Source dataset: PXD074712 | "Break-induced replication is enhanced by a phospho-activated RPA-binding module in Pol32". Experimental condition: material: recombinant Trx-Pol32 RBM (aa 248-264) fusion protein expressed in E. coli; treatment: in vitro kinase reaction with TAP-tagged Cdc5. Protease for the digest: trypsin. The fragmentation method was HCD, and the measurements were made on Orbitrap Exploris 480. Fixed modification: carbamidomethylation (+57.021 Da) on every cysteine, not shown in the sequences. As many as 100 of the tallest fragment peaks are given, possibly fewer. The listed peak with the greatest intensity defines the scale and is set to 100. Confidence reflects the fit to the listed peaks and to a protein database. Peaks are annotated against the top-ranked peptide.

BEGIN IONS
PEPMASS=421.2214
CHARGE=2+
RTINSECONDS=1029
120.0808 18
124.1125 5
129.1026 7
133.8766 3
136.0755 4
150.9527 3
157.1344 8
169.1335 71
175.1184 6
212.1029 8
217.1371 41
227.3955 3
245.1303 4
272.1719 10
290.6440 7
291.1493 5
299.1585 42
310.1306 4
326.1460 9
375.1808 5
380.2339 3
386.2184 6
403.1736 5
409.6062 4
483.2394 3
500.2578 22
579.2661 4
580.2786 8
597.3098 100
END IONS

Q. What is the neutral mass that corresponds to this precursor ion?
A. 840.428 Da, obtained as 2 × (m/z − 1.00728).

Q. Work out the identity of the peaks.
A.
| m/z | ion |
|---|---|
| 175.1184 | y1 |
| 212.1029 | int(PN) |
| 217.1371 | a2 |
| 245.1303 | b2 |
| 272.1719 | y2 |
| 290.6440 | y5-17^2 |
| 299.1585 | y5^2 |
| 326.1460 | int(PNN) |
| 386.2184 | y3 |
| 500.2578 | y4 |
| 580.2786 | y5-17 |
| 597.3098 | y5 |

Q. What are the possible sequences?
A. LMPNNPR
Estimated confidence: 99%

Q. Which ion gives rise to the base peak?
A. Assignment for m/z 597.3098: y5, i.e. the last 5 residues (PNNPR), charge 1+.

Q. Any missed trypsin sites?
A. No missed sites.

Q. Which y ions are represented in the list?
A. y1, y2, y3, y4 and y5.

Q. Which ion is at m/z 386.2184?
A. You are looking at y3 at m/z 386.2184, which corresponds to the last 3 residues (NPR), charge 1+.